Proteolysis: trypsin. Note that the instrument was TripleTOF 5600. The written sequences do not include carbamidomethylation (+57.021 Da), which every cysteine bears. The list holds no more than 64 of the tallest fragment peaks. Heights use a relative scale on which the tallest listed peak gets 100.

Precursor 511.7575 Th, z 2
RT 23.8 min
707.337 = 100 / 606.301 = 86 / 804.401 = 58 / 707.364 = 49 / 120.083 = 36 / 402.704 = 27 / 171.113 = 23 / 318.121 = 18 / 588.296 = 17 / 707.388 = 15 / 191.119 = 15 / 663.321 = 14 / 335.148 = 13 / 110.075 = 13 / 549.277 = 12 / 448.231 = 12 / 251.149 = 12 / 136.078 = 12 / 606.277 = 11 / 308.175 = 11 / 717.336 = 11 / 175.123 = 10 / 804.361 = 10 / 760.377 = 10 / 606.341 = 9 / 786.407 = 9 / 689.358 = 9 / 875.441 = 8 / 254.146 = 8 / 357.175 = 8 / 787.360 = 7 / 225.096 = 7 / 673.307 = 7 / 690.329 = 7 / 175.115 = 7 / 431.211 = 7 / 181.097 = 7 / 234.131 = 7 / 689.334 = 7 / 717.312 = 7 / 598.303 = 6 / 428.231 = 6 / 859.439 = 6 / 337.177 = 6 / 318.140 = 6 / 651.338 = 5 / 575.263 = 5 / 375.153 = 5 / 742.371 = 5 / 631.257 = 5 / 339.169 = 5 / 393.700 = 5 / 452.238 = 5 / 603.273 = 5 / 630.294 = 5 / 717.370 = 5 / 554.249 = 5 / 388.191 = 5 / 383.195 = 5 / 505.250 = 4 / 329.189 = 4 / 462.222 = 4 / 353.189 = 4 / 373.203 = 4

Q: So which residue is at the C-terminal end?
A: R, arginine.

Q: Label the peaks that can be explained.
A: 335.148 -> y2 +CR, 448.231 -> y3 +I, 549.277 -> y4 +T, 606.301 -> y5 +G, 804.401 -> y7 +PT, 402.704 -> y7(2+), 875.441 -> y8 +A, 318.121 -> y2-NH3, 431.211 -> y3-NH3, 588.296 -> y5-H2O, 689.334 -> y6-H2O, 690.329 -> y6-NH3, 393.700 -> y7-H2O(2+), 191.119 -> a2, 357.175 -> int PTGT, 630.294 -> int PTGTIC, 120.083 -> imm. F

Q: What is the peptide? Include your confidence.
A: FAPTGTICR (prob. 99%)

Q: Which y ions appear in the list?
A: y2, y3, y4, y5, y7 and y8.

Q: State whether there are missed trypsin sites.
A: Missed sites: 0.